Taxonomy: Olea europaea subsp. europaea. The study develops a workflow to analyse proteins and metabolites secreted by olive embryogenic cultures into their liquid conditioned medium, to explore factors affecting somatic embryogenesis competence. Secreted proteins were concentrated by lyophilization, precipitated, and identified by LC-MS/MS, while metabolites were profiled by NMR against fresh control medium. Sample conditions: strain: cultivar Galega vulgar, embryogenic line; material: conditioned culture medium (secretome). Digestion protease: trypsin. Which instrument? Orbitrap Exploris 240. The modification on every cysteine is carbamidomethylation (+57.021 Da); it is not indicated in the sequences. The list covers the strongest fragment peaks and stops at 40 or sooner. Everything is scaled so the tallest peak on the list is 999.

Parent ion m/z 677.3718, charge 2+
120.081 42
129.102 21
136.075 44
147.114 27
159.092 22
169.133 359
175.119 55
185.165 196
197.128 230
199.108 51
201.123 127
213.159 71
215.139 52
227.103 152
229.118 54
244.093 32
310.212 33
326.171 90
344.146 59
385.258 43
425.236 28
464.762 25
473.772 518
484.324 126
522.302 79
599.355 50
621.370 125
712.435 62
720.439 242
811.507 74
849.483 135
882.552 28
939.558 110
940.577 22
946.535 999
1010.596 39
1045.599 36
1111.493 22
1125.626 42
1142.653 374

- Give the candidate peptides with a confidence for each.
  DLDAGAVLDVPLR
Certainty: near certain, 99%

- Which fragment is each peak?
  201.12 = a2, 484.32 = y4, 939.56 = y9, 811.51 = y7, 712.44 = y6, 344.15 = b3, 175.12 = y1, 229.12 = b2, 599.36 = y5, 385.26 = y3, 1125.63 = y11, 1010.60 = y10, 882.55 = y8
Likely interfering peptide: LVPVPEVVTVFR (2+, m/z 677.91): 213.16 = b2, 310.21 = b3, 522.30 = y4, 621.37 = y5, 720.44 = y6, 849.48 = y7, 946.54 = y8, 1045.60 = y9, 1142.65 = y10